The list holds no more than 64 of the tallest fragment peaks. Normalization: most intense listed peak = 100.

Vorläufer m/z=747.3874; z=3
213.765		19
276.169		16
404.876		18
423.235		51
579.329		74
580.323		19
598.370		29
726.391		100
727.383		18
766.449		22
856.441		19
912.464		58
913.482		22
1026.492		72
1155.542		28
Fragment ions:
y2: 276.169
y3: 423.235
y5: 579.329
b5: 598.370
y6: 726.391
b7: 766.449
y8: 912.464
y9: 1026.492
y10: 1155.542
Best hit: KVVRDPAFTAENGEFGVFTR (confidence 0.90)
Modifications: none
Calculated mass: 2239.1386 Da
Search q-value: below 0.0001

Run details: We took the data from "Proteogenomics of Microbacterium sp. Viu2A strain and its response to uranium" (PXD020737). Species sampled: Microbacterium sp. Proteins separated briefly by SDS-PAGE, excised as polyacrylamide bands, trypsin-digested; peptides analysed by nanoLC-MS/MS on a Q Exactive HF with a 180-min gradient. Conditions of this sample: strain: Viu2A. Protein cleavage by trypsin. Recorded on Q Exactive HF.